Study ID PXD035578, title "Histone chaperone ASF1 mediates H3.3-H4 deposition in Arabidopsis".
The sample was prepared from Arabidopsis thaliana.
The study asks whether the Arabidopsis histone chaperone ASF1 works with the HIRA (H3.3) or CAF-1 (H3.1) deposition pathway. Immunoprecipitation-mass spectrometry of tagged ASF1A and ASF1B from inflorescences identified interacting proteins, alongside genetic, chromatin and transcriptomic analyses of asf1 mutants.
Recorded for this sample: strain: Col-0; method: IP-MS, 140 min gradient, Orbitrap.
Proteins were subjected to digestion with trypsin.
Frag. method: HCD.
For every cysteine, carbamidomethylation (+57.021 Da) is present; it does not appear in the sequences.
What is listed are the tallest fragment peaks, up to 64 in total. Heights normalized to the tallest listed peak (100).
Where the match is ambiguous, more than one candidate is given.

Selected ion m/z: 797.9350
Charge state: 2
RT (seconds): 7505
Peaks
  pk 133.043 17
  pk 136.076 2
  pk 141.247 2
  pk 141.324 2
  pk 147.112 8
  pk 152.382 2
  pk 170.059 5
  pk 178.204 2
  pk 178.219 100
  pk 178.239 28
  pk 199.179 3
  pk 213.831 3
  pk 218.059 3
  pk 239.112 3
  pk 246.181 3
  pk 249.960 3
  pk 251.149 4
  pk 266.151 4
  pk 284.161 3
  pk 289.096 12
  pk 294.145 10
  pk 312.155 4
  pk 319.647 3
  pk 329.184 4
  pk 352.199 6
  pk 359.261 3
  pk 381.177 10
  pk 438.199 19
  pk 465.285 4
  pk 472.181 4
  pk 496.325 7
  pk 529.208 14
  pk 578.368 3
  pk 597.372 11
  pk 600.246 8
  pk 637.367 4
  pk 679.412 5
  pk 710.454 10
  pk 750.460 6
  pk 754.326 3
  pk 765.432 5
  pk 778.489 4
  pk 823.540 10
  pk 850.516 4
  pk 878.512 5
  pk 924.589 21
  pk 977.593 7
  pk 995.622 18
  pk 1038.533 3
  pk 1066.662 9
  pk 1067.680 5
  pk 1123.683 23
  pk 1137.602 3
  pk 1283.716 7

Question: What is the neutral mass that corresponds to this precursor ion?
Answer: In daltons, 1593.855, from (m/z − 1.00728) × 2.

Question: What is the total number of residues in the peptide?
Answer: A total of 15 residues.

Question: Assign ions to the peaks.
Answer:
  147.112 y1
  246.181 y2
  359.261 y3
  496.325 y4
  597.372 y5
  710.454 y6
  823.540 y7
  924.589 y8
  995.622 y9
  1066.662 y10
  1123.683 y11
  1283.716 y12
  312.155 b3
  472.181 b4
  529.208 b5
  600.246 b6
  294.145 b3-H2O
  754.326 b8-H2O
  284.161 a3
  289.096 internal CGA
  352.199 internal LTH
  465.285 internal LLTH
  133.043 immonium C(cam)

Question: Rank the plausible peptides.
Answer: [-17.0265]-QTVCGAATLLTHLVK
Confidence: almost certain, 99%